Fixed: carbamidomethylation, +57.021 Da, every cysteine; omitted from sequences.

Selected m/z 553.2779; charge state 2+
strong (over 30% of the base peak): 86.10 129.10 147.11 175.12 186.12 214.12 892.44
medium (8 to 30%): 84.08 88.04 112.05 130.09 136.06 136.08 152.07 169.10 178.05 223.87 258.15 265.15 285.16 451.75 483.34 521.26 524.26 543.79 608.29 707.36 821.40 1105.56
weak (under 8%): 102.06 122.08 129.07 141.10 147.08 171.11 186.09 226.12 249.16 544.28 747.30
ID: NVANVSGSTEK
P(correct): 0.99
Modifications: none; Theoretical neutral mass: 1104.5411 Da; Precursor error: +0.1 ppm; Share of listed intensity explained: 55%; Source protein: Regulatory protein SIR3 (SIR3, P06701); Location: 791-801; Species: Saccharomyces cerevisiae
Assignments:
84.08  imm. K-NH3
102.06  imm. E
129.10  y1-H2O+
130.09  y1-NH3+
147.11  y1+
171.11  int(VA)
186.09  int(AN)
186.12  a2+
214.12  b2+
285.16  b3+
521.26  y5+
608.29  y6+
707.36  y7+
821.40  y8+
892.44  y9+

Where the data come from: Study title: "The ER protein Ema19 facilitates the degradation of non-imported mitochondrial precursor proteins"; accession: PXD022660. The study covers Chlamydomonas reinhardtii and Saccharomyces cerevisiae. Recorded for this sample: material: cell lysate; medium: full medium with 2% glucose; extract: GFP-Trap co-immunoprecipitation, on-bead tryptic digest. Protease for the digest: trypsin. The spectra were recorded on Q Exactive HF. Multiply charged fragments may be listed at their singly charged m/z, since the data were charge-deconvoluted.